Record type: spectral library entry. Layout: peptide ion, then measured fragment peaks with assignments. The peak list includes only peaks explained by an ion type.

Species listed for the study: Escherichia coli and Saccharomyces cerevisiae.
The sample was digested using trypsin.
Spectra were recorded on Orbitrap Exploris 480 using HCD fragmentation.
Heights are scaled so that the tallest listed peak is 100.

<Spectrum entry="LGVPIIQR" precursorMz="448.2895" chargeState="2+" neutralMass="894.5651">
<mass>143.118 158.093 171.113 175.119 183.149 211.144 242.149 270.181 286.151 303.177 313.703 324.228 399.235 416.261 452.285 529.345 609.372 626.398 725.467 782.488</mass>
<i>2 1 18 8 21 9 1 4 3 4 44 2 2 28 1 17 5 100 2 13</i>
<ann>"a2" "y1-NH3" "b2" "y1" "PI-CO internal" "PI internal" "IQ internal" "b3" "y2-NH3" "y2" "y5²⁺" "PII internal" "y3-NH3" "y3" "PIIQ internal" "y4" "y5-NH3" "y5" "y6" "y7"</ann>
</Spectrum>
Reliability: almost certain, 99%

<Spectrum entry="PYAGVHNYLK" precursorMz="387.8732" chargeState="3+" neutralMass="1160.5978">
<mass>129.067 129.102 130.086 136.076 147.113 207.113 233.128 235.108 250.119 252.109 260.197 261.125 278.112 292.129 313.159 337.684 370.179 415.724 451.249 537.308 674.366 739.358 830.452 901.485</mass>
<i>9 68 61 100 67 31 50 12 8 17 28 12 8 9 15 22 39 16 15 17 22 8 25 16</i>
<ann>"AG internal" "y1-H2O" "y1-NH3" "imm Y" "y1" "YA-CO internal" "a2" "YA internal" "NY-CO internal" "HN internal" "y2" "b2" "NY internal" "YAG internal" "b6²⁺" "y5²⁺" "b7²⁺" "y7²⁺" "y8²⁺" "y4" "y5" "b7" "y7" "y8"</ann>
</Spectrum>
Reliability: almost certain, 99%

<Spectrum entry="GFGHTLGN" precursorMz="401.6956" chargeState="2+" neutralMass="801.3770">
<mass>120.081 133.061 167.093 172.071 173.056 177.102 187.144 190.082 195.088 205.098 215.139 239.114 278.126 296.135 364.670 371.182 399.182 404.211 409.219 472.233 482.213 500.226 580.282 581.272 585.319 595.296 598.294 613.311 642.333 652.322 670.330</mass>
<i>85 76 8 2 43 100 4 23 26 5 4 5 9 21 5 7 4 2 5 3 6 6 7 15 6 9 14 9 6 7 11</i>
<ann>"imm F" "y1" "GH-CO internal" "y2-H2O" "y2-NH3" "a2" "TL-CO internal" "y2" "GH internal" "b2" "TL internal" "HT internal" "GHT-H2O internal" "GHT internal" "y7-NH3²⁺" "a4" "b4" "y4" "GHTL internal" "a5" "b5-H2O" "b5" "y6-H2O" "y6-NH3" "a6" "b6-H2O" "y6" "b6" "a7" "b7-H2O" "b7"</ann>
</Spectrum>
Reliability: highly likely, 95%